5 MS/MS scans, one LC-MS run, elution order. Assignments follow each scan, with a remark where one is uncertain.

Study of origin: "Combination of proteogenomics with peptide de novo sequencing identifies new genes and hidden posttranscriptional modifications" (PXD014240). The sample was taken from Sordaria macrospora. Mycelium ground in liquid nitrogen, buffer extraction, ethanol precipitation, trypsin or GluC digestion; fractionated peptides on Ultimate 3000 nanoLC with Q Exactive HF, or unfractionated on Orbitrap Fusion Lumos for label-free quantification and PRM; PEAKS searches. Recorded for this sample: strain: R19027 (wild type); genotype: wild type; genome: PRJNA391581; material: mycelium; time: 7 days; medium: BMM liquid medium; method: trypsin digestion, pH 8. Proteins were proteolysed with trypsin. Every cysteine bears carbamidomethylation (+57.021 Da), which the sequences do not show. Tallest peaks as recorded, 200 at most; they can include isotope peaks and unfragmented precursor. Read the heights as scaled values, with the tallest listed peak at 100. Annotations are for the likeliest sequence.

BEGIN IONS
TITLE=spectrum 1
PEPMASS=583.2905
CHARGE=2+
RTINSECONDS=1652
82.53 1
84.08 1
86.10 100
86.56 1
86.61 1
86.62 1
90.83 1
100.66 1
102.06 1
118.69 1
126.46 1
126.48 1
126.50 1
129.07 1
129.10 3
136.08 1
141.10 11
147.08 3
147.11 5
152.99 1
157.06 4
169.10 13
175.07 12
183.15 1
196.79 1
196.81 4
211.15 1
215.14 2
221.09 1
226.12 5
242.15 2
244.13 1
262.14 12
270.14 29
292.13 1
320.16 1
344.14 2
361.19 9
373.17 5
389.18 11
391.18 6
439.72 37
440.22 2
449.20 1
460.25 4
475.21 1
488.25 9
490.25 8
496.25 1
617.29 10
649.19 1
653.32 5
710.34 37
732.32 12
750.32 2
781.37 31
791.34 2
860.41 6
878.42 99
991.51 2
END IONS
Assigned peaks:
y1 +K: 147.11
y2 +D: 262.14
y3 +E: 391.18
y4 +V: 490.25
y5 +Y: 653.32
y6 +G: 710.34
y7 +A: 781.37
y8 +P: 878.42
y8^2+: 439.72
y9 +L: 991.51
y9^2+: 496.25
b2 +SS: 175.07
y1-H2O: 129.10
y2-H2O: 244.13
y3-H2O: 373.17
y8-H2O: 860.41
b2-H2O: 157.06
b3-H2O: 270.14
a2: 147.08
int(AG): 129.07
int(PA-CO): 141.10
int(PA): 169.10
int(LP-CO): 183.15
int(LP): 211.15
int(GY): 221.09
int(PAG): 226.12
int(AGY): 292.13
int(GYV): 320.16
int(VED): 344.14
int(PAGY): 389.18
int(GYVE): 449.20
int(PAGYV): 488.25
int(PAGYVE): 617.29
immonium K-NH3: 84.08
immonium L/I: 86.10
immonium E: 102.06
immonium Y: 136.08
y8^2+ 13C: 440.22
Best candidate: SSLPAGYVEDK - 0.99

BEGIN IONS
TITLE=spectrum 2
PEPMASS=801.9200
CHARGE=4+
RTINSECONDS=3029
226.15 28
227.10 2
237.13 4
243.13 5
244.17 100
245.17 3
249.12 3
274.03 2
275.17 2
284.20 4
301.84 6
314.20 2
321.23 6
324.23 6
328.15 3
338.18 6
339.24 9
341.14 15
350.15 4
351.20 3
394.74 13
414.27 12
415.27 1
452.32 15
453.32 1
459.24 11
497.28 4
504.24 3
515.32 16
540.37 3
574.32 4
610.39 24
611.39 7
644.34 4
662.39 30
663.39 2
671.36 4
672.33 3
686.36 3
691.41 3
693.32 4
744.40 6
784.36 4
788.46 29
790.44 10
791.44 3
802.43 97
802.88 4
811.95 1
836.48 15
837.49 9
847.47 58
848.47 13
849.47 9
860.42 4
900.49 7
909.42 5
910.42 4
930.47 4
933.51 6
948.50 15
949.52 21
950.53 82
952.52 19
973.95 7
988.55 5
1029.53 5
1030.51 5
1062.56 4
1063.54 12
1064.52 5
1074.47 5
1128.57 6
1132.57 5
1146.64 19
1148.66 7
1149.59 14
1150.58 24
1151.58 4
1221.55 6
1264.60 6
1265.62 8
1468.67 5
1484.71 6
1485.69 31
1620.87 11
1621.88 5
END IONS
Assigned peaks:
y2 +PK: 244.17
y4 +GL: 414.27
y5 +T: 515.32
y6 +F: 662.39
y7 +Q: 790.44
y8 +G: 847.47
y9 +T: 948.50
y10 +N: 1062.56
y11 +S: 1149.59
y12 +D: 1264.60
y14 +GY: 1484.71
y19^2+: 1029.53
b3 +KPL: 339.24
b4 +I: 452.32
b6 +SA: 610.39
b8 +PE: 836.48
b9 +N: 950.53
b11 +PV: 1146.64
b15: 1620.87
b21^2+: 1128.57
y11-NH3: 1132.57
b3-H2O: 321.23
b9-NH3: 933.51
int(PE): 227.10
int(VH): 237.13
int(FT): 249.12
int(PLI): 324.23
int(HVT): 338.18
int(PEN): 341.14
int(PVHVTH): 671.36
y2 13C: 245.17
y4 13C: 415.27
b4 13C: 453.32
b6 13C: 611.39
y6 13C: 663.39
y7 13C: 791.44
y8 13C: 848.47
b15 13C: 1621.88
Best candidate: KPLISAPENPVHVTHVGYDSNTGQFTGLPK selected as M+1 - 0.99

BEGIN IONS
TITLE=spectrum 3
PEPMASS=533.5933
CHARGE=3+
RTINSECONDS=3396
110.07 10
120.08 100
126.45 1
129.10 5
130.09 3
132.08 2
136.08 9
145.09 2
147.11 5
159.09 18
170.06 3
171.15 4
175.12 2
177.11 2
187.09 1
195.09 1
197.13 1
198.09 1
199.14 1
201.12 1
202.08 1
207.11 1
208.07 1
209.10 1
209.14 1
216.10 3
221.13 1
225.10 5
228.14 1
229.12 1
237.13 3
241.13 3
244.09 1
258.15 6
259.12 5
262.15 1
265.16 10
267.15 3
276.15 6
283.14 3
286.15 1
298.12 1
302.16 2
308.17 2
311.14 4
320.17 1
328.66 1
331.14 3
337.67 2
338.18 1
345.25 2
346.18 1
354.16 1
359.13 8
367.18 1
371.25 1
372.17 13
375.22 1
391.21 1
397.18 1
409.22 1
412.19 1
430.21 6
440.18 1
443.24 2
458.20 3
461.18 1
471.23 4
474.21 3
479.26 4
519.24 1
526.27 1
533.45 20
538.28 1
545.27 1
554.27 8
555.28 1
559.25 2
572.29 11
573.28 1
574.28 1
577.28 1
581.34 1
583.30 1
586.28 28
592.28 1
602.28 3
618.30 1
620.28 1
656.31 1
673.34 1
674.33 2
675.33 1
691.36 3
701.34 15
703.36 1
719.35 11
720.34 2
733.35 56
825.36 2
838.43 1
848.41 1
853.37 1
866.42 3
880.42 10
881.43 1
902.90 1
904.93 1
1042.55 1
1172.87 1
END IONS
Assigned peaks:
y1 +K: 147.11
y2 +E: 276.15
y3 +V: 375.22
y6 +N(-nh3)GG: 586.28
y7 +F: 733.35
y7^2+: 367.18
y8 +F: 880.42
b3 +YAH: 372.17
b4 +V: 471.23
b5 +T: 572.29
b6 +F: 719.35
b7 +F: 866.42
y1-H2O: 129.10
y1-NH3: 130.09
y2-H2O: 258.15
b3-H2O: 354.16
b5-H2O: 554.27
b6-H2O: 701.34
b7-H2O: 848.41
a2: 207.11
a4: 443.24
a7: 838.43
int(VT): 201.12
int(AH): 209.10
int(HV-CO): 209.14
int(VE): 229.12
int(HV): 237.13
int(AHV): 308.17
int(N(-nh3)GGV): 311.14
int(HVT-H2O): 320.17
int(HVT): 338.18
int(FN(-nh3)GG): 359.13
int(AHVT): 409.22
immonium F: 120.08
immonium Y: 136.08
Best candidate: YAHVTFFFN(-nh3)GGVEK - 0.70

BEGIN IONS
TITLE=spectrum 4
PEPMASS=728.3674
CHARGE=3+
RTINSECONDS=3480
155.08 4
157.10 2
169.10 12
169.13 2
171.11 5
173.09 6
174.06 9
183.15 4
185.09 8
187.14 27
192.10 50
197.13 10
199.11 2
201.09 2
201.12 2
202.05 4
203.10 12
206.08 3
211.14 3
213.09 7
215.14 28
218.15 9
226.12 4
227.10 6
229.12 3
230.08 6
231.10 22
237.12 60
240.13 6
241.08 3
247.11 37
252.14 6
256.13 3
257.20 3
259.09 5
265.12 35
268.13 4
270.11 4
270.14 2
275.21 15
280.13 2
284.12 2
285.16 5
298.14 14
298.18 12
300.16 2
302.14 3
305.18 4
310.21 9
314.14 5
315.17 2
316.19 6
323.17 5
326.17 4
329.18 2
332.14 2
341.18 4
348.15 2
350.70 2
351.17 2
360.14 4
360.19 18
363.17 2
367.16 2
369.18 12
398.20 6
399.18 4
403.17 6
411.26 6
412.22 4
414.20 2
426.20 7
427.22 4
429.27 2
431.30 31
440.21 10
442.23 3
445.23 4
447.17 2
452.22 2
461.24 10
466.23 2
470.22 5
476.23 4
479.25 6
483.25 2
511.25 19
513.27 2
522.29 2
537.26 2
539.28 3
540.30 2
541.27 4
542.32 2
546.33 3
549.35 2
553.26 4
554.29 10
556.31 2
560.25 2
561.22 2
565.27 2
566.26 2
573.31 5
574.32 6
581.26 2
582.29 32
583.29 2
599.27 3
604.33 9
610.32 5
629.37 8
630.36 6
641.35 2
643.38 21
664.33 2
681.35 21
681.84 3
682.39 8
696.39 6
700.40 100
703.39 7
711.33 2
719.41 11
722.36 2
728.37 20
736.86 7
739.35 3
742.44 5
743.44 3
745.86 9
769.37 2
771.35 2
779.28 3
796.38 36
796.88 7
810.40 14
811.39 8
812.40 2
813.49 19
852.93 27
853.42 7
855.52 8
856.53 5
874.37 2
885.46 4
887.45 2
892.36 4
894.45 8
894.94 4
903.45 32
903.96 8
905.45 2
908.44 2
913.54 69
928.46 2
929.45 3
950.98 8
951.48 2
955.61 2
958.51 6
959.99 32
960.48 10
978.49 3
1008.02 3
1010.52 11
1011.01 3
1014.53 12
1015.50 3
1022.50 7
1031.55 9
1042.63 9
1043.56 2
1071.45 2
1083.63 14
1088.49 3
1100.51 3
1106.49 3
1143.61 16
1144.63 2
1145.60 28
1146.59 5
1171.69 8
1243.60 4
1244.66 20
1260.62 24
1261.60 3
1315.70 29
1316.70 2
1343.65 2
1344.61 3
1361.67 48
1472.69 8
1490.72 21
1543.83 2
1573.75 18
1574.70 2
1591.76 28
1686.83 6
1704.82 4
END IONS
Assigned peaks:
y2 +KK: 275.21
y4 +GV: 431.30
y5 +D: 546.33
y6 +P: 643.38
y7 +G: 700.40
y7^2+: 350.70
y8 +I: 813.49
y9 +W(diox): 1031.55
y10 +N: 1145.60
y10^2+: 573.31
y11 +D: 1260.62
y12 +T: 1361.67
y12^2+: 681.35
y13 +E: 1490.72
y13^2+: 745.86
y14 +T: 1591.76
y14^2+: 796.38
y15^2+ +L: 852.93
y16^2+ +T: 903.45
y17^2+ +L: 959.99
y18^2+ +T: 1010.52
b2 +YT: 265.12
b4 +LT: 479.25
y2-H2O: 257.20
y7-H2O: 682.39
y9-NH3: 1014.53
y11-NH3: 1243.60
y12-H2O: 1343.65
y13-H2O: 1472.69
y13-H2O^2+: 736.86
y14-H2O: 1573.75
y15-H2O: 1686.83
y16-H2O^2+: 894.45
y16-NH3^2+: 894.94
y17-H2O^2+: 950.98
b2-H2O: 247.11
b3-H2O: 360.19
b4-H2O: 461.24
b5-H2O: 574.32
b8-H2O: 905.45
a2: 237.12
parent-H2O^3+: 722.36
int(GP): 155.08
int(GV): 157.10
int(IG): 171.11
int(PD-CO): 185.09
int(TL-CO): 187.14
int(TL-H2O): 197.13
int(TE-CO): 203.10
int(PD): 213.09
int(TL): 215.14
int(TE): 231.10
int(GPD): 270.11
int(TLT-H2O): 298.18
int(TET-H2O): 314.14
int(TLT): 316.19
int(TET): 332.14
int(PDGV): 369.18
int(TLTL): 429.27
int(TLTE): 445.23
int(TETD): 447.17
y14^2+ 13C: 796.88
y17-H2O^2+ 13C: 951.48
y18^2+ 13C: 1011.01
Best candidate: YTLTLTETDNW(diox)IGPDGVKK - 0.90

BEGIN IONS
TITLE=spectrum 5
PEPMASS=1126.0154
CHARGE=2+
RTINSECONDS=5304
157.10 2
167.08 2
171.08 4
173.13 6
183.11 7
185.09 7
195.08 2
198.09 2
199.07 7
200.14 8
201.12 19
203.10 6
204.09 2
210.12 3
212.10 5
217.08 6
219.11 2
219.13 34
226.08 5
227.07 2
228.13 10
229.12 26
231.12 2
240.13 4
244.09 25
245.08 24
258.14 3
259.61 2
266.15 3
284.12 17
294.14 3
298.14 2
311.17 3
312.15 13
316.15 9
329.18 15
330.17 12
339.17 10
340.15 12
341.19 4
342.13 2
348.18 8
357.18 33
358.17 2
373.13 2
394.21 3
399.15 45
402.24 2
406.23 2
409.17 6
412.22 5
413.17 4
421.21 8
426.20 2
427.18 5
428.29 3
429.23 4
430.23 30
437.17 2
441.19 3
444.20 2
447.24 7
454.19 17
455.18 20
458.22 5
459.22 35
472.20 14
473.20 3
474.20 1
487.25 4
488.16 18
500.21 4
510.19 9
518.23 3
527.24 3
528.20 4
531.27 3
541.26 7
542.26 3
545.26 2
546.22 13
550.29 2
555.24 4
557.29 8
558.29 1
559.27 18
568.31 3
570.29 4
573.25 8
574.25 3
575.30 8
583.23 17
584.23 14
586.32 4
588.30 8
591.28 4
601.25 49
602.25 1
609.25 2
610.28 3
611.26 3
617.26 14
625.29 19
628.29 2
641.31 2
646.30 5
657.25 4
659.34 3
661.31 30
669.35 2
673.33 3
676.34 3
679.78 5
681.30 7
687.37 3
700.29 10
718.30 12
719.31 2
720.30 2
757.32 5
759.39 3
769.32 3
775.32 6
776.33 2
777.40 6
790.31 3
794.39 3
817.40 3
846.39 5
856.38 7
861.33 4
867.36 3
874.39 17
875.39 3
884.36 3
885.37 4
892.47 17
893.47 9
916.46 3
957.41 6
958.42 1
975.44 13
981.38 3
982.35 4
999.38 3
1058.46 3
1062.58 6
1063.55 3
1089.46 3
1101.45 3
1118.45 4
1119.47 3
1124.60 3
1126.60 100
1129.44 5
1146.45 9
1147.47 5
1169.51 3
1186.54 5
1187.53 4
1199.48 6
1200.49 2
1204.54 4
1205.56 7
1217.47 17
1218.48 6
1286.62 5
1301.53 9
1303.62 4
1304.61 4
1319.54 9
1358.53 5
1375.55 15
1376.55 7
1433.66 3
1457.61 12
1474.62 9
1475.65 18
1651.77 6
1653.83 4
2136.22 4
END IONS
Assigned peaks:
y2 +SL: 219.13
y3 +E: 348.18
y4 +V: 447.24
y5 +Q: 575.30
y6 +T: 676.34
y7 +T: 777.40
b2 +QD: 244.09
b3 +I: 357.18
b4 +D: 472.20
b5 +E: 601.25
b7 +PA: 769.32
b8 +D: 884.36
b9 +D: 999.38
b10 +F: 1146.45
b11 +A: 1217.47
b13 +TG: 1375.55
b14 +V: 1474.62
y2-H2O: 201.12
y3-H2O: 330.17
y4-H2O: 429.23
y5-H2O: 557.29
y5-NH3: 558.29
y7-H2O: 759.39
y9-NH3: 916.46
b2-H2O: 226.08
b2-NH3: 227.07
b3-H2O: 339.17
b3-NH3: 340.15
b4-H2O: 454.19
b4-NH3: 455.18
b5-H2O: 583.23
b5-NH3: 584.23
b9-H2O: 981.38
b9-NH3: 982.35
b10-NH3: 1129.44
b11-H2O: 1199.48
b12-NH3: 1301.53
b13-NH3: 1358.53
b14-NH3: 1457.61
a3: 329.18
a10: 1118.45
int(TGV-H2O): 240.13
int(TGV): 258.14
int(PAD): 284.12
int(EPA): 298.14
int(VES): 316.15
int(DEP): 342.13
int(PADD): 399.15
int(DEPA): 413.17
int(VTTQ): 430.23
int(TQVE): 458.22
int(PADDF): 546.22
int(PADDFA): 617.26
b5 13C: 602.25
b11-H2O 13C: 1200.49
b11 13C: 1218.48
b13 13C: 1376.55
Best candidate: QDIDEPADDFATGVTTQVESL - 0.99